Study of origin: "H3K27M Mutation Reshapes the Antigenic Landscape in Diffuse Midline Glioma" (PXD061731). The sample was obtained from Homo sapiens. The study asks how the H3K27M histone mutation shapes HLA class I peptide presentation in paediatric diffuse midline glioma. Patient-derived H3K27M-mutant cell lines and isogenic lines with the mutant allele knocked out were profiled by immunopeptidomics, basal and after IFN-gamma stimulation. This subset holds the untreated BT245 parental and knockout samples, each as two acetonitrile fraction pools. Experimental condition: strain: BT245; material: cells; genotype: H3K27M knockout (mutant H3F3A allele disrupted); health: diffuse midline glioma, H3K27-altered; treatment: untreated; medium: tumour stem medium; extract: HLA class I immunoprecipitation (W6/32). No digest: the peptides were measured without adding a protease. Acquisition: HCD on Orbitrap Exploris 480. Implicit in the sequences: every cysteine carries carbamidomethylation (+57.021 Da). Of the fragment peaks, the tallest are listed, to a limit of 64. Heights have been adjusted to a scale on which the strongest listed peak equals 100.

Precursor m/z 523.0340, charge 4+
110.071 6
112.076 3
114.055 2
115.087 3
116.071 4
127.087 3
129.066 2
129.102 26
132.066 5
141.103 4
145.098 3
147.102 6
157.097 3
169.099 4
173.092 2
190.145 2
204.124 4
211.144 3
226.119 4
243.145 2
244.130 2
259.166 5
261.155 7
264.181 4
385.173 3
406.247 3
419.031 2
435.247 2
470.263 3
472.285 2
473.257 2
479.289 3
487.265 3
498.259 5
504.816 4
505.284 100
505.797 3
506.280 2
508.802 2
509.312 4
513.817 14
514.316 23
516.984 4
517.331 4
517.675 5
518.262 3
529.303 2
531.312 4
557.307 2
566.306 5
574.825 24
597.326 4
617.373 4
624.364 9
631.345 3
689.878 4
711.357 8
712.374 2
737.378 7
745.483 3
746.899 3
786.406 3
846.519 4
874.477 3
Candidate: LPSEAVNMVSSQTKTVRKN (0.99)
Calculated monoisotopic mass: 2088.0997 Da
Precursor mass error: +3.4 ppm
Matched intensity: 21%
Source protein: Overexpressed in colon carcinoma 1 protein (OCC1, Q8TAD7)
Position in protein: 45-63
Protein's organism: Homo sapiens
Measured neutral mass: 2088.107 Da
Marked peaks: 574.83 = y10²⁺ | 624.36 = y11²⁺ | 261.16 = y2 | 566.31 = y10-NH3²⁺ | 498.26 = b5 | 617.37 = y5 | 689.88 = y12²⁺ | 531.31 = y9²⁺ | 597.33 = b6 | 846.52 = y7 | 385.17 = internal PSEA | 211.14 = b2 | 746.90 = y13²⁺ | 470.26 = a5 | 244.13 = y2-NH3 | 243.15 = y2-H2O